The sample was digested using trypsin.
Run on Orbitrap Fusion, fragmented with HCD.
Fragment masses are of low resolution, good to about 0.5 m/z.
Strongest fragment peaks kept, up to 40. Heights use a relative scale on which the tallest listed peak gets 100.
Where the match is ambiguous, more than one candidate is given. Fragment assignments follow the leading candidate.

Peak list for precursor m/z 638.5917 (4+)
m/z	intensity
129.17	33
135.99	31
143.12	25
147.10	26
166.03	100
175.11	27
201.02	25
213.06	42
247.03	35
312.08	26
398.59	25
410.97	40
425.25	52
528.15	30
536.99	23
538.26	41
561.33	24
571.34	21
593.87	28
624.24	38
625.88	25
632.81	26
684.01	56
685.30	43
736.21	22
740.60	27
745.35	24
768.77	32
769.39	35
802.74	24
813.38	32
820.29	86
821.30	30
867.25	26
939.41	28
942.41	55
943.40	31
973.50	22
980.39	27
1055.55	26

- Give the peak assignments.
  684.01  y(11)(2+)
942.41  y(7)
425.25  y(3)
685.30  y(5)
213.06  y(3)(2+)
538.26  y(4)
769.39  y(20)(3+)
247.03  b(2)
813.38  y(6)
943.40  y(7) M+1
175.11  y(1)
740.60  y(12)(2+)
1055.55  y(8)
632.81  b(12)-H2O(2+)
745.35  y(19)(3+)
536.99  b(10)(2+)
973.50  a(9)

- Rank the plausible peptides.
  VM[Oxidation]AENGRLNALPDVLEQFIHLR (prob. 99%)

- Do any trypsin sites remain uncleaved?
  1 missed, following R7.

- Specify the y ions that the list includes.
  y1, y3, y4, y5, y6, y7, y8, y11, y12, y19 and y20.

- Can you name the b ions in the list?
  b2 and b10.

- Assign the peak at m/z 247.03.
  m/z 247.03 is identified as b(2), representing the first 2 residues (VM), charge 1+.